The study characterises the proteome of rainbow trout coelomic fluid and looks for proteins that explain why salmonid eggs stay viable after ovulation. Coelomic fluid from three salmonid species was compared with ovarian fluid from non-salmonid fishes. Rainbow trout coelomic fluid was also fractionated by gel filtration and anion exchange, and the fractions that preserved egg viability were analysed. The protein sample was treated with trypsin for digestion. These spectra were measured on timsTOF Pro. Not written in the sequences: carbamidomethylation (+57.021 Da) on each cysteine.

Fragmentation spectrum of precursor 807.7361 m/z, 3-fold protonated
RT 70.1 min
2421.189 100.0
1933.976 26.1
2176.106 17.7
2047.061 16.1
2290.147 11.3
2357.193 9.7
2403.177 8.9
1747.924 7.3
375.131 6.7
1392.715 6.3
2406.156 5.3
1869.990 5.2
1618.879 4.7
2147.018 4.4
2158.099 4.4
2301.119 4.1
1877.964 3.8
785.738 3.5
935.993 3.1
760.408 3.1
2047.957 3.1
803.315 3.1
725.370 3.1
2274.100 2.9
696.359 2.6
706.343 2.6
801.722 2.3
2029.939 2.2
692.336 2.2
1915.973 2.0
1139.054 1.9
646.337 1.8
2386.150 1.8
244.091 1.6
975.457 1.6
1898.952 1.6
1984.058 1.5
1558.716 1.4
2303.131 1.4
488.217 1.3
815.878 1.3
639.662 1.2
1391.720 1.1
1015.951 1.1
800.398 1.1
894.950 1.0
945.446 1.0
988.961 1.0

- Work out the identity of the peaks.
  1391.720 [y12+]; 696.359 [y12++]; 760.408 [y13++ +K]; 1618.879 [y14+ +V]; 1747.924 [y15+ +E]; 1933.976 [y17+ +GE]; 2047.061 [y18+ +L]; 2176.106 [y19+ +E]; 2290.147 [y20+ +N]; 375.131 [b3+ +MNE]; 488.217 [b4+ +L]; 803.315 [b7+ +GEE]; 706.343 [b12++]; 1558.716 [b13+ +M(+15.99)]; 945.446 [b16++ +AIF]; 988.961 [b17++ +S]; 2047.957 [b18+ +A]; 2147.018 [b19+ +V]; 1869.990 [y17-CH4SO+]; 1915.973 [y17-H2O+]; 2158.099 [y19-H2O+]; 2029.939 [b18-H2O+]; 801.722 [precursor-H2O+++]; 2421.189 [precursor+]; 244.091 [NE internal]

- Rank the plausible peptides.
  MNELGEEVKPHFM(+15.99)AIFSAVQK - near certain, 99%

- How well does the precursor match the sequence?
  The calculated value is m/z 807.7362, and the resulting error is -0.2 ppm.

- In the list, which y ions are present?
  y12, y13, y14, y15, y17, y18, y19 and y20.

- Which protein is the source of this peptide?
  Apolipoprotein A-Ib (LOC109093190, A0A8C1JCT3, Cyprinus carpio), residues 244 to 264; the same sequence is also encoded elsewhere (other genes: 3).